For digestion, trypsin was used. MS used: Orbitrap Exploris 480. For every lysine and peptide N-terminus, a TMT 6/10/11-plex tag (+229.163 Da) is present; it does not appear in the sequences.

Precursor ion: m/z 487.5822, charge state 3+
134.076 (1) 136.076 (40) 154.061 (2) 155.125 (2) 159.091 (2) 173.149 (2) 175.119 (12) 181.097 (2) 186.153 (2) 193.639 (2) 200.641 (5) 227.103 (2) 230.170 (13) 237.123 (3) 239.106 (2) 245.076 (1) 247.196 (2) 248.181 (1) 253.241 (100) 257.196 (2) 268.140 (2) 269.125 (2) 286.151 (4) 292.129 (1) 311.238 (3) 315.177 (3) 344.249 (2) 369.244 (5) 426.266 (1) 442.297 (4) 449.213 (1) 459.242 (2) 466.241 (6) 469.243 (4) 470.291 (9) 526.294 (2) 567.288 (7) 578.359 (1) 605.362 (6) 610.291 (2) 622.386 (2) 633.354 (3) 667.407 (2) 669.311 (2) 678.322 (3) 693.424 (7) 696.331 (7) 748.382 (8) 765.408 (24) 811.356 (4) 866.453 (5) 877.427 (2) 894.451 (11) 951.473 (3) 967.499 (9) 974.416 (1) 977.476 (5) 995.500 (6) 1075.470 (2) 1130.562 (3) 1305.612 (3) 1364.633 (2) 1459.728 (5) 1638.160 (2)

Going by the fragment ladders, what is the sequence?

Charge 3+ and m/z 487.5822 put the neutral mass of the precursor at 1459.725 Da.

y ladder, starting at 19.018 for water plus a proton, read from the C-terminus:
y1 175.119: +156.101 = R
y3 466.241: +291.122 = a gap that may be Q + Y (this step gives no order)
y4 567.288: +101.047 = T
y5 696.331: +129.043 = E
y6 811.356: +115.025 = D
y7 974.416: +163.060 = Y
y8 1075.470: +101.054 = T
Beyond the last y ion, up to the whole peptide (MH+): 385.26 = R with the terminal +229.16

From a start of one proton (1.007), the b ions read from the N-terminal end:
b? 765.408: +764.401 = a stretch of undetermined residues
b? 894.451: +129.043 = E
b? 995.500: +101.049 = T
Delta mass, final b ion to full peptide (MH+ minus water): 447.22 = a stretch of undetermined residues

So far the sequence reads RTYDET[291.122]R, with masses in place of the unread parts.

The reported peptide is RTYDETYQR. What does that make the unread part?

The gap of 291.122 is YQ, calculated 291.122.
Its calculated mass is 1459.726 Da, and the precursor gives 1459.725.

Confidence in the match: 99%
Fragment ions:
y1	175.119
y3	466.241
y4	567.288
y5	696.331
y6	811.356
y7	974.416
y8	1075.470
b1^2	193.639
b4	765.408
b5	894.451
b6	995.500
y2-NH3	286.151
y3-NH3	449.213
y5-H2O	678.322
b2-NH3	470.291
b3-NH3	633.354
b4-NH3	748.382
b5-NH3	877.427
a3	622.386
a5	866.453
a6	967.499
int DE	245.076
int YQ	292.129
Imm-Y	136.076
cleaved tag	230.170